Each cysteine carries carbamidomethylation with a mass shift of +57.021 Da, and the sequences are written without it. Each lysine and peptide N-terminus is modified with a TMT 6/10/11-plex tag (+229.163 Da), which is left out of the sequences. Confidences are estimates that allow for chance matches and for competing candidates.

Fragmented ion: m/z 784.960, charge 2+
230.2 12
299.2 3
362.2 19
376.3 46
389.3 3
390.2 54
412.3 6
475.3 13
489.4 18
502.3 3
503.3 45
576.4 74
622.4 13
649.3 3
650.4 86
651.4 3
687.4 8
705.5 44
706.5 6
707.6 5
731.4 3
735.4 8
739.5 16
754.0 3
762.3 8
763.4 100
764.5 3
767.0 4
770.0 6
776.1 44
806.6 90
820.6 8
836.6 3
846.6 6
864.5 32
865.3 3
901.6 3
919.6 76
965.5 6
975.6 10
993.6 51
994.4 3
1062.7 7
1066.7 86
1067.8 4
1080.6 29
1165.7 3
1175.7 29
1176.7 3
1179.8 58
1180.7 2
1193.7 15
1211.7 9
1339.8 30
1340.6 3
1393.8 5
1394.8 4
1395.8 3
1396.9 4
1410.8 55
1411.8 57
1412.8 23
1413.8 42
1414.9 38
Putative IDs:
1. CLFLTESLK	99%
Modified residues: only the fixed ones
Chemical formula: C66[13C]8H123N13[15N]2O19S
Backbone bonds with an ion: 8 of 8
Source protein: Zinc finger protein RFP (TRIM27, P14373)
Location: 284-292
Protein's organism: Homo sapiens
Precursor neutral mass: 1567.905 Da
Stretches of unproven order: none
Fragment annotation:
376.3,y1
489.4,y2
576.4,y3
705.5,y4
806.6,y5
919.6,y6
1066.7,y7
1179.8,y8
390.2,b1
503.3,b2
650.4,b3
763.4,b4
864.5,b5
993.6,b6
1080.6,b7
1193.7,b8
687.4,y4-H2O
901.6,y6-H2O
846.6,b5-H2O
975.6,b6-H2O
1062.7,b7-H2O
1175.7,b8-H2O
362.2,a1
475.3,a2
622.4,a3
735.4,a4
965.5,a6
1165.7,a8
776.1,prec-H2O^2
651.4,b3+i
706.5,y4+i
764.5,b4+i
865.3,b5+i
994.4,b6+i
1067.8,y7+i
1176.7,b8-H2O+i
1180.7,y8+i

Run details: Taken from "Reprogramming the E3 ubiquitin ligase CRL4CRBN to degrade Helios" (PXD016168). Organism(s): Homo sapiens. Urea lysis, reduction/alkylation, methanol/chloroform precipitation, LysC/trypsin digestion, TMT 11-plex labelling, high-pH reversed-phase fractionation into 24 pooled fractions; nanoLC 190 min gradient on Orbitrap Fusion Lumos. Experimental condition: run type: fraction series; strain: Jurkat; material: cells; health: T-cell acute lymphoblastic leukemia cell line; time: 4 hours; tmt channels: vehicle (DMSO) x3, ALV1 1 µM, ALV2 1 µM; fraction: 24. Digested with trypsin. Fragmentation by CID; spectra measured on Orbitrap Fusion Lumos. Fragment m/z values are accurate only to about 0.5.